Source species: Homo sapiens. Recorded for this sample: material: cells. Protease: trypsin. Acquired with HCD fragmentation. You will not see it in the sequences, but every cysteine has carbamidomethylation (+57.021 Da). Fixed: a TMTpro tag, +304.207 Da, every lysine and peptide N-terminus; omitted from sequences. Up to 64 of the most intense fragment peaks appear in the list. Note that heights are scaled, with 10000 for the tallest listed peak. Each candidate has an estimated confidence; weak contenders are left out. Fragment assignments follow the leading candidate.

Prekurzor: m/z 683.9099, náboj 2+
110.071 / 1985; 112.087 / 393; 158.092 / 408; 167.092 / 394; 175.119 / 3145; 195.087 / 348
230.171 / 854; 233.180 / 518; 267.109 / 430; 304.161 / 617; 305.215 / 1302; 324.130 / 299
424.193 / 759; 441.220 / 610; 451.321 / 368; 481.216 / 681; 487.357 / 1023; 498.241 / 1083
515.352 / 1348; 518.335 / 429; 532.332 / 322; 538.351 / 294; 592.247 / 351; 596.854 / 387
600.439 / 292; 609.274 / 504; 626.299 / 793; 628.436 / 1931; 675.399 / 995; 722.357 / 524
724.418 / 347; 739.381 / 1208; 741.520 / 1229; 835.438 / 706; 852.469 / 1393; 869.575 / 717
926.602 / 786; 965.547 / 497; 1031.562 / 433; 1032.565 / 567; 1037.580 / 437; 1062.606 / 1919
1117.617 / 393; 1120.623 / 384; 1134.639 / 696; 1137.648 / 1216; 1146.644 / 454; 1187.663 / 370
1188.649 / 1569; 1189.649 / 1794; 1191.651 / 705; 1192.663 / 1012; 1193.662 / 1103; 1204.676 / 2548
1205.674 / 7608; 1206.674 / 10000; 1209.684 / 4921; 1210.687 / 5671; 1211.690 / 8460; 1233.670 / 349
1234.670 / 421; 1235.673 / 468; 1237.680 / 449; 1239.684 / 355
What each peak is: {"175.119": "y1 +R", "304.161": "y2 +E", "441.220": "y3 +H", "498.241": "y4 +G", "626.299": "y5 +Q", "739.381": "y6 +L", "852.469": "y7 +L", "965.547": "y8 +I", "515.352": "b2 +PI", "628.436": "b3 +L", "741.520": "b4 +L", "869.575": "b5 +Q", "926.602": "b6 +G", "532.332": "b7^2 +H", "596.854": "b8^2 +E", "158.092": "y1-NH3", "424.193": "y3-NH3", "481.216": "y4-NH3", "609.274": "y5-NH3", "722.357": "y6-NH3", "835.438": "y7-NH3", "487.357": "a2", "600.439": "a3", "675.399": "precursor-NH3^2", "324.130": "internal GHE", "110.071": "imm(H)", "112.087": "imm(R-NH3)", "305.215": "intact tag"}
Candidates, best first:
1. PILLQGHER - very high, 99%
Formula: C55[13C]7H104N16[15N]2O16; Calculated mass: 1365.8053 Da; Precursor mass error: -0.1 ppm; Matched intensity: 31%; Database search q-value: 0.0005; Observed mass: 1365.805 Da; Stretches of unproven order: none